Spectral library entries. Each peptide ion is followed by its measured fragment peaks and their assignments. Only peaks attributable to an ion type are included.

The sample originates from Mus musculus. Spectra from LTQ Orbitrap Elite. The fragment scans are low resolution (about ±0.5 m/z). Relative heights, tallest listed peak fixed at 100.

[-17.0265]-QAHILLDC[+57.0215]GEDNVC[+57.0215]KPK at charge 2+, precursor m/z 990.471
320.10 [33.6%] <b3>
405.18 [54.6%] <a4>
433.18 [78.1%] <b4>
434.21 [26.4%] <b4 isotope>
546.27 [100.0%] <b5>
547.40 [28.6%] <b5 isotope>
631.44 [18.2%] <y5 or a6>
659.34 [52.0%] <b6>
745.40 [61.1%] <y6>
746.56 [18.4%] <y6 isotope>
774.42 [81.7%] <b7>
775.53 [24.1%] <b7 isotope>
830.97 [20.6%] <y14++>
860.42 [45.8%] <y7>
899.55 [23.4%] <y15++>
972.53 [22.9%] <y8-NH3>
981.67 [32.3%] <precursor-H2O++>
1046.63 [30.4%] <y9>
1047.53 [17.4%] <y9 isotope>
1120.47 [19.6%] <b10>
1206.55 [88.7%] <y10>
1207.58 [52.8%] <y10 isotope>
1235.53 [38.5%] <b11>
1236.50 [30.5%] <b11 isotope>
1321.63 [94.9%] <y11>
1322.56 [38.7%] <y11 isotope>
1349.64 [16.5%] <b12>
1434.81 [78.2%] <y12>
1435.70 [40.6%] <y12 isotope>
1530.74 [12.6%] <y13-NH3>
1547.79 [48.3%] <y13>
1548.95 [41.5%] <y13 isotope>
Confidence in the match: high, 99%